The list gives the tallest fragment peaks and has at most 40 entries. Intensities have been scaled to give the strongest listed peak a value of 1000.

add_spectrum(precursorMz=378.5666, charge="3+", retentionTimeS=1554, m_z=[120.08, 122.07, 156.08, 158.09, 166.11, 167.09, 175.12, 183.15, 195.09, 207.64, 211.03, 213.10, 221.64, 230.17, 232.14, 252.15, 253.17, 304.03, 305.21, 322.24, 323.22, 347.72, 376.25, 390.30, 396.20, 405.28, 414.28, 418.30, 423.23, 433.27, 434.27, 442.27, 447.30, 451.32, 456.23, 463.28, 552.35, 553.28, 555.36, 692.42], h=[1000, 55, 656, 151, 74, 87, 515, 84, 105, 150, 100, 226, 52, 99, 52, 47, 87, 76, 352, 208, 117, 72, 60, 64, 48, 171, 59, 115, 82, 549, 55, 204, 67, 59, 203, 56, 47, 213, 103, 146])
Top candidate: (tmtpro)-HLRPLGH (0.98)
Mods: a TMTpro tag on the N-terminus | Molecular formula: C45[13C]7H85N15[15N]2O11 | Calculated mass: 1132.6790 Da | Explained intensity: 31% | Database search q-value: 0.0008 | Precursor neutral mass: 1132.678 Da | Peptide ends: one end was not made by the enzyme | Order taken from the database: P4-L5
Matched peaks: 156.08 (y1); 213.10 (y2); 423.23 (y4); 692.42 (y6); 442.27 (b1); 221.64 (b1++); 555.36 (b2); 195.09 (y2-H2O); 347.72 (b3-NH3++); 414.28 (a1); 305.21 (whole tag)

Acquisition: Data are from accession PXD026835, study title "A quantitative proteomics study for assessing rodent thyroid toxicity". Organism of origin: Rattus norvegicus. Sample conditions: strain: Wistar (RjHan:WI), male; material: liver; fraction: 2. Peptides were produced with trypsin as the protease. Acquisition details: instrument Q Exactive HF, fragmentation HCD.